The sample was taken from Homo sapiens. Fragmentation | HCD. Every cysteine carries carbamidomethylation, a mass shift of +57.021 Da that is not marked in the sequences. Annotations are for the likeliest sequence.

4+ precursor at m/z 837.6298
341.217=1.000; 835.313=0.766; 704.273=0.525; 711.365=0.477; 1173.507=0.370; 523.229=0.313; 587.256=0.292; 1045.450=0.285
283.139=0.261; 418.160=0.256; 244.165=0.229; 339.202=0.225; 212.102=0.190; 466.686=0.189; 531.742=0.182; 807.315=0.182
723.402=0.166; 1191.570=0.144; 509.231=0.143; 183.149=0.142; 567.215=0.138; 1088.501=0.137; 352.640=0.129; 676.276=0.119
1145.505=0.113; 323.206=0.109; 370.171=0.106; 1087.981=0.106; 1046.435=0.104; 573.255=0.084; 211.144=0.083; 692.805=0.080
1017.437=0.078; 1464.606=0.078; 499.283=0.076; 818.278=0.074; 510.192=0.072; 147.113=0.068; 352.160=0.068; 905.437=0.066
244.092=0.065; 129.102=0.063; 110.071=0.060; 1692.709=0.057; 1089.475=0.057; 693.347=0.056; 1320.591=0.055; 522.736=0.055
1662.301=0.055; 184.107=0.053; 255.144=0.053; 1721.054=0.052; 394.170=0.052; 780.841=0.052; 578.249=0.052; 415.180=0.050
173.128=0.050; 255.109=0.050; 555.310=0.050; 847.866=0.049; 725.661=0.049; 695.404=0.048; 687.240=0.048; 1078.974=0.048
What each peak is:
110.071 Imm-H
129.102 y1-18
147.113 y1
183.149 internal PL-28
184.107 internal PN-28
211.144 internal PL
212.102 internal PN
244.092 internal EN
244.165 y2
283.139 internal PNA
323.206 y3-18
339.202 internal PLQ
341.217 y3
352.640 b6(2+)
370.171 internal PNAS
418.160 b7(2+)
466.686 b8(2+)
499.283 y5
510.192 b4
523.229 b9(2+)
567.215 b5
578.249 b10-18(2+)
587.256 b10(2+)
676.276 a6
687.240 b6-17
692.805 b12(2+)
704.273 b6
711.365 y7
725.661 y21(3+)
780.841 y15-18(2+)
807.315 a7
835.313 b7
905.437 y9
1045.450 b9
1078.974 b19(2+)
1145.505 a10
1173.507 b10
1191.570 y12
Ranked matches:
1. [+42.0106]-SENHGHMPLQPNASLNEEEGTQGHPDGTPPK - high, 99%
Modifications: acetylation on the N-terminus
Molecular formula: C139H211N43O52S
Theoretical neutral mass: 3346.4909 Da
Mass error: -0.2 ppm
Backbone bonds with an ion: 15 of 30
Source protein: Pro-interleukin-16 (IL16, Q14005)
Protein positions: 730-760
Precursor neutral mass: 3346.490 Da
Stretches of unproven order: S1-H4, P11-N12, A13-E19, G20-Q22, G23-H24, P25-D26, G27-T28